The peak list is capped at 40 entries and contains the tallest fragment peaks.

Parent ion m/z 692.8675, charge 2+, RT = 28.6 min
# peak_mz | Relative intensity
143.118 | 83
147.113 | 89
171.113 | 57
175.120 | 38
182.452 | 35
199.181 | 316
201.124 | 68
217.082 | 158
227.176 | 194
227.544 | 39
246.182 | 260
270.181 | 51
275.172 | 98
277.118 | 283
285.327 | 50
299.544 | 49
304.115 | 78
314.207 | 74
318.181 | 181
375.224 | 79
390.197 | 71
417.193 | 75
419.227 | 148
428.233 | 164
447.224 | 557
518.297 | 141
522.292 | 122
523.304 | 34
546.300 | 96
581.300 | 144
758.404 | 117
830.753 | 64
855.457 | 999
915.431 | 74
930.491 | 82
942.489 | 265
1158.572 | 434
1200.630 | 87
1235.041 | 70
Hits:
1. LLSESPPASIDQK (prob. 0.99)
Error: -3.0 ppm | Bond coverage: 8 of 12 | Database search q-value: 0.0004 | Precursor neutral mass: 1383.720 Da
Fragment matches: 147.11 is y1, 275.17 is y2, 390.20 is y3, 758.40 is y7, 855.46 is y8, 428.23 is y8^2, 942.49 is y9, 1158.57 is y11, 227.18 is b2, 314.21 is b3, 419.23 is y8-H2O^2, 199.18 is a2, 201.12 is int. LS, 217.08 is int. SE, 304.12 is int. SES

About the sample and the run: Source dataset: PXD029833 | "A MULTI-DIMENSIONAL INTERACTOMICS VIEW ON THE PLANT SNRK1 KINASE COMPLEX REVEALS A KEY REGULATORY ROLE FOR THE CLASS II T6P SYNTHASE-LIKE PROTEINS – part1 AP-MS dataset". The sample was sourced from Arabidopsis thaliana. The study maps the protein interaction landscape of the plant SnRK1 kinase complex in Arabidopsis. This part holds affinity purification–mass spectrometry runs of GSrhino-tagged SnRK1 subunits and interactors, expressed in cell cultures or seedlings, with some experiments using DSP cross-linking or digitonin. Proteolytic enzyme: trypsin.